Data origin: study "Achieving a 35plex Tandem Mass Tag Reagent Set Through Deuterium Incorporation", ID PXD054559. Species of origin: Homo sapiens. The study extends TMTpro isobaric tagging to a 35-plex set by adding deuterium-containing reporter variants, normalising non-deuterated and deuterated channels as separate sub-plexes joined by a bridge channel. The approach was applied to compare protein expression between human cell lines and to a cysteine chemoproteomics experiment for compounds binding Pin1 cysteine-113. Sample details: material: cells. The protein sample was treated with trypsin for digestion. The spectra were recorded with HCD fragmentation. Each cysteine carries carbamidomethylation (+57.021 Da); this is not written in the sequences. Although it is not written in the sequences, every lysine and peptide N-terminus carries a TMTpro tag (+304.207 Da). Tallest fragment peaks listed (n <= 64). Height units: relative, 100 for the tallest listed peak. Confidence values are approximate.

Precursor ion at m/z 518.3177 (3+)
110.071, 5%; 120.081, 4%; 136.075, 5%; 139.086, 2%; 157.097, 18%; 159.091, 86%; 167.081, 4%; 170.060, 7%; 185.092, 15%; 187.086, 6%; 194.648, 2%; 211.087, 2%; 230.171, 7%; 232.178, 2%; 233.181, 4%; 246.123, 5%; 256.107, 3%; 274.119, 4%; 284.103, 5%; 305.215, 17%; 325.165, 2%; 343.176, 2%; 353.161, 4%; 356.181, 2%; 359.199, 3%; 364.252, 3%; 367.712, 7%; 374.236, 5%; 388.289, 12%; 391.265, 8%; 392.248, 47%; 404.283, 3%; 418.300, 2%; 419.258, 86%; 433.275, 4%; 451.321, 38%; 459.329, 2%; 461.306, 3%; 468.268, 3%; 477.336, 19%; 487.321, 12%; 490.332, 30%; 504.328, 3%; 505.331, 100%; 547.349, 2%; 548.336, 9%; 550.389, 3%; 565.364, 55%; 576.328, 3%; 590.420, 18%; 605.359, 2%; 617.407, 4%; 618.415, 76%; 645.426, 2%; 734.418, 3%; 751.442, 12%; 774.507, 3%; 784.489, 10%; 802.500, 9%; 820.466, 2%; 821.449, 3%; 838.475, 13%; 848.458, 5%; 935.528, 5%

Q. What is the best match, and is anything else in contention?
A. SLIPSWNK
Estimated confidence: 0.99

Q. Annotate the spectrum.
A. int(PS-CO) (157.097) | W immonium (159.091) | int(PS-H2O) (167.081) | int(PS) (185.092) | int(SW-CO) (246.123) | int(SW-H2O) (256.107) | int(SW) (274.119) | tag ion (305.215) | a1 (364.252) | y3-NH3++ (367.712) | b1 (392.248) | y1 (451.321) | y5++ (468.268) | a2 (477.336) | b2-H2O (487.321) | b2 (505.331) | y2-H2O (547.349) | y2-NH3 (548.336) | y2 (565.364) | a3 (590.420) | b3 (618.415) | y3-NH3 (734.418) | y3 (751.442) | a5 (774.507) | b5-H2O (784.489) | b5 (802.500) | y4-H2O (820.466) | y4-NH3 (821.449) | y4 (838.475) | y5 (935.528)